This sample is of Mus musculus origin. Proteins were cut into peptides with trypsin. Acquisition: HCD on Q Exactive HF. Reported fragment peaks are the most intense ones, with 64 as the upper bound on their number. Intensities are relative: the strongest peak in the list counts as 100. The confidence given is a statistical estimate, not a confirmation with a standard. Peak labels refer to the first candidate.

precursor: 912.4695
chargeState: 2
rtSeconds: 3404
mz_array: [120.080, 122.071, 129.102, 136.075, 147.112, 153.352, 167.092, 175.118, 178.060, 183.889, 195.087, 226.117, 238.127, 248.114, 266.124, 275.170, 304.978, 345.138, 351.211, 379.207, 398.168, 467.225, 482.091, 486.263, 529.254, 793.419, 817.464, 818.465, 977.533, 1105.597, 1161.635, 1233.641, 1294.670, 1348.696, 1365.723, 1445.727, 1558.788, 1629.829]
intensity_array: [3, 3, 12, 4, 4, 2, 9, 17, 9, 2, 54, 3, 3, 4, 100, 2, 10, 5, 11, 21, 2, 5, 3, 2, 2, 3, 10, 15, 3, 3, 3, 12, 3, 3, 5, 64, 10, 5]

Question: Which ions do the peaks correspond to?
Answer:
m/z 175.118: y1
m/z 467.225: y3
m/z 793.419: y6
m/z 977.533: y8
m/z 1105.597: y9
m/z 1233.641: y10
m/z 1348.696: y11
m/z 1445.727: y12
m/z 1629.829: y14
m/z 195.087: b2
m/z 266.124: b3
m/z 379.207: b4
m/z 248.114: b3-H2O
m/z 167.092: a2
m/z 238.127: a3
m/z 351.211: a4
m/z 136.075: imm(Y)

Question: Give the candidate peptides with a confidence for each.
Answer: GHALPDQQALQVVYER (99%)

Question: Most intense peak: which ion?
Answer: The ion b3 accounts for m/z 266.124: the first 3 residues (GHA), charge 1+.

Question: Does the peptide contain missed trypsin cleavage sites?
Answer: Zero.

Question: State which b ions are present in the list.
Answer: b2, b3 and b4.

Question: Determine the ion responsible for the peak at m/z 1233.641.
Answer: Ion y10 is the peak at m/z 1233.641: the last 10 residues (QQALQVVYER), charge 1+.